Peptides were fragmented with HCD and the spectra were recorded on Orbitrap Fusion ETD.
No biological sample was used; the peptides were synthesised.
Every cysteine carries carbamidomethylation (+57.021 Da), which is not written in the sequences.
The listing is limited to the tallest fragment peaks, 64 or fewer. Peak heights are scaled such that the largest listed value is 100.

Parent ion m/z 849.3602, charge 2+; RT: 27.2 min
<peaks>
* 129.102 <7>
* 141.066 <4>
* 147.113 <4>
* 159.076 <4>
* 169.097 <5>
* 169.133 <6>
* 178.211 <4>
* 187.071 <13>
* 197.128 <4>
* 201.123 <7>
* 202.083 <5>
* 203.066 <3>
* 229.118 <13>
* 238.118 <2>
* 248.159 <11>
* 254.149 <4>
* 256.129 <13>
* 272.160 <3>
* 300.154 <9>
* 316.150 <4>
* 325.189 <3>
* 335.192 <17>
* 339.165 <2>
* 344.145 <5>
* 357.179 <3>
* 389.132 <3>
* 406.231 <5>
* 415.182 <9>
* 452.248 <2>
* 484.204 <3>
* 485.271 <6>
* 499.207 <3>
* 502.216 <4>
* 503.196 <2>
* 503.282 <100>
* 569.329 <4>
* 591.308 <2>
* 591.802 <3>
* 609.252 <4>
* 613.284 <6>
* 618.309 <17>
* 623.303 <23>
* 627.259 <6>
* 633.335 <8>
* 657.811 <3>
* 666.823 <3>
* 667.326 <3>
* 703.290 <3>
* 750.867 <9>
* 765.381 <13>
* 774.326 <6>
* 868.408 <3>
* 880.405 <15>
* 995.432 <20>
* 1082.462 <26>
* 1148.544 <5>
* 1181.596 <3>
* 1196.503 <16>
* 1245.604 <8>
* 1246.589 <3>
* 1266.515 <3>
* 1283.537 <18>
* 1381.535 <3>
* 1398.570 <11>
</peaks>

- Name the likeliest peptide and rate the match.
  ADLDSNSDDFDPASTK
Confidence: 99%

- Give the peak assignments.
  y1-H2O = 129.102 | y1 = 147.113 | a2 = 159.076 | internal PA = 169.097 | b2 = 187.071 | internal DL-CO = 201.123 | internal SN = 202.083 | internal DS = 203.066 | internal DL = 229.118 | internal PAS-H2O = 238.118 | y2 = 248.159 | internal PAS = 256.129 | a3 = 272.160 | b3 = 300.154 | internal LDS = 316.150 | y3 = 335.192 | internal DLD = 344.145 | internal PAST = 357.179 | y4 = 406.231 | b4 = 415.182 | b5-H2O = 484.204 | y5-H2O = 485.271 | b5 = 502.216 | y5 = 503.282 | y6 = 618.309 | b7 = 703.290 | y7 = 765.381 | y8 = 880.405 | y9 = 995.432 | y10 = 1082.462 | y11 = 1196.503 | y12-NH3 = 1266.515 | y12 = 1283.537 | y13-NH3 = 1381.535 | y13 = 1398.570